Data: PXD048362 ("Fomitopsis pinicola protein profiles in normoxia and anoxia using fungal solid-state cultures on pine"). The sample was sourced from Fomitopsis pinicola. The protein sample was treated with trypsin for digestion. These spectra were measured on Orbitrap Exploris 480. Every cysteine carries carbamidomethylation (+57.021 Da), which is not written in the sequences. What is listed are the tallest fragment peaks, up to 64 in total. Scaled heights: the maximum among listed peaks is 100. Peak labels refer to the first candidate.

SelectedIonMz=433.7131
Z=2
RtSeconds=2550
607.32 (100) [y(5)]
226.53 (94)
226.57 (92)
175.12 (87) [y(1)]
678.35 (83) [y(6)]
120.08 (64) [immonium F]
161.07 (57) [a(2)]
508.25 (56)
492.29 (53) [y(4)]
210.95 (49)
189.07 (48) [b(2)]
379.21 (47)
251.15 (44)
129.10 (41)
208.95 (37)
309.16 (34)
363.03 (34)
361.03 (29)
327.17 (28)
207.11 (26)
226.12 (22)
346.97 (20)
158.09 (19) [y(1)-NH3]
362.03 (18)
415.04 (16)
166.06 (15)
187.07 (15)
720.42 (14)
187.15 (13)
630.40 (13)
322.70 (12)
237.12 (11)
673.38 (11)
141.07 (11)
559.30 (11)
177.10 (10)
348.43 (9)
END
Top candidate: GMADAFVR 0.95
Calculated monoisotopic mass: 865.4116 Da
Precursor mass error: +0.0 ppm
Explained intensity: 38%
Bonds covered: 4 of 7
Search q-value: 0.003
From protein: Mitochondrial aspartate-glutamate transporter AGC1 (FOMPIDRAFT_1022455, S8FQH4)
Measured neutral mass: 865.412 Da